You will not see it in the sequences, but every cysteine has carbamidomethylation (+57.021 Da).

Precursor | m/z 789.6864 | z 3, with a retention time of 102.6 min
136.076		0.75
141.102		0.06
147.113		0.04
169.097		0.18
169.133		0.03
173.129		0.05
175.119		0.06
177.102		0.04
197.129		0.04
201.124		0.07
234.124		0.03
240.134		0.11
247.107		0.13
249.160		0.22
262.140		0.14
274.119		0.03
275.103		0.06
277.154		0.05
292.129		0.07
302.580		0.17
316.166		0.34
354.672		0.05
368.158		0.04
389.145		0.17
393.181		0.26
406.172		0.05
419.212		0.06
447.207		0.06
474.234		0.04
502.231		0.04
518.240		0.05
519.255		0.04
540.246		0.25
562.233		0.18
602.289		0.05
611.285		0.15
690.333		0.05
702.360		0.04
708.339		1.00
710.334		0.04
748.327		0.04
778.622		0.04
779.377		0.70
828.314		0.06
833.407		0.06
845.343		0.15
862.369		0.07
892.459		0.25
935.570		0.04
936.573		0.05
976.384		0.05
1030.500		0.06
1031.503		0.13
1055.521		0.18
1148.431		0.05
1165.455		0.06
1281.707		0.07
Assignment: QYNLDNNMDGFYIAPAFMDK (99%)
Monoisotopic mass: 2366.0348 Da
Precursor mass error: +1.1 ppm
Matched intensity: 81%
Bonds covered: 15 of 19
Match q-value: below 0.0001
Taxon: Cajanus cajan
Observed mass: 2366.037 Da
Order taken from the database: Q1-Y2, D5-N6, M8-G10
Fragment matches:
y1	147.113
y2	262.140
y3	393.181
y4	540.246
y5	611.285
y6	708.339
y6(2+)	354.672
y7	779.377
y8	892.459
y9	1055.521
b2	292.129
b3	406.172
b4	519.255
b6	748.327
b7	862.369
b10	1165.455
y6-H2O	690.333
b2-H2O	274.119
b2-NH3	275.103
b3-NH3	389.145
b4-NH3	502.231
b7-NH3	845.343
b8-NH3	976.384
b10-NH3	1148.431
internal-AP-CO	141.102
internal-AP	169.097
internal-APA	240.134
internal-YI-CO	249.160
internal-YI	277.154
internal-PAF	316.166
internal-GFY	368.158
internal-PAFM	447.207
internal-PAFMD	562.233
imm(Y)	136.076

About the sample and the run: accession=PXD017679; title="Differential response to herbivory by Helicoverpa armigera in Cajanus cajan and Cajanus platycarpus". Sampled organism(s): Cajanus cajan. Recorded for this sample: material: leaf. Enzymatic digestion was performed using trypsin. Source instrument: Q Exactive HF.